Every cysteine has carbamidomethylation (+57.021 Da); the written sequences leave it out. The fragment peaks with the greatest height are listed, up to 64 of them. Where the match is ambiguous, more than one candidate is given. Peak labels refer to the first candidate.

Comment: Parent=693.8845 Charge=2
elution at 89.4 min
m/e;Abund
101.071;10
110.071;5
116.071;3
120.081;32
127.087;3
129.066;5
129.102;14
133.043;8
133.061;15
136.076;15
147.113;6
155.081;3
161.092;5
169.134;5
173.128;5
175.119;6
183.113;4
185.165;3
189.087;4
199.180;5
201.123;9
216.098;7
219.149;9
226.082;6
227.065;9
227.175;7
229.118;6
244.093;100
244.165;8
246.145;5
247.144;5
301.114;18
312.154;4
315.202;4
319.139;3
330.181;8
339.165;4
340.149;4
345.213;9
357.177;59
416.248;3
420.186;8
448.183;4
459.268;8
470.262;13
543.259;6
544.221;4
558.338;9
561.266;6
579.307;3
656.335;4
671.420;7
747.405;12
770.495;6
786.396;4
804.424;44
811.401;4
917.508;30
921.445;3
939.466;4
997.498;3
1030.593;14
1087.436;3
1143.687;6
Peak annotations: 147.11 -> y1 +K; 244.17 -> y2 +P; 345.21 -> y3 +T; 416.25 -> y4 +A; 579.31 -> y5 +Y; 747.41 -> y7 +PA; 804.42 -> y8 +G; 917.51 -> y9 +L; 1030.59 -> y10 +L; 1143.69 -> y11 +L; 244.09 -> b2 +DQ; 357.18 -> b3 +L; 470.26 -> b4 +L; 129.10 -> y1-18; 226.08 -> b2-18; 227.07 -> b2-17; 339.17 -> b3-18; 340.15 -> b3-17; 216.10 -> a2; 127.09 -> int(GP-28); 155.08 -> int(GP); 199.18 -> int(LL-28); 227.18 -> int(LL); 101.07 -> Imm-Q; 136.08 -> Imm-Y
Interpretation: DQLLLGPAYATPK
Chance of being right: 99%
Elemental formula: C64H103N15O19
Precursor error: -0.7 ppm
Explained intensity: 61%
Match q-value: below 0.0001
Source protein: Trifunctional enzyme subunit beta, mitochondrial (NEMVEDRAFT_v1g120584, A7SJI9)
Stretches of unproven order: D1-Q2, P7-A8

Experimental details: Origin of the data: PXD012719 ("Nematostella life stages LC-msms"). The sample derives from Nematostella vectensis. Peptides were generated by digestion with trypsin. MS2 spectra: HCD, acquired on Q Exactive.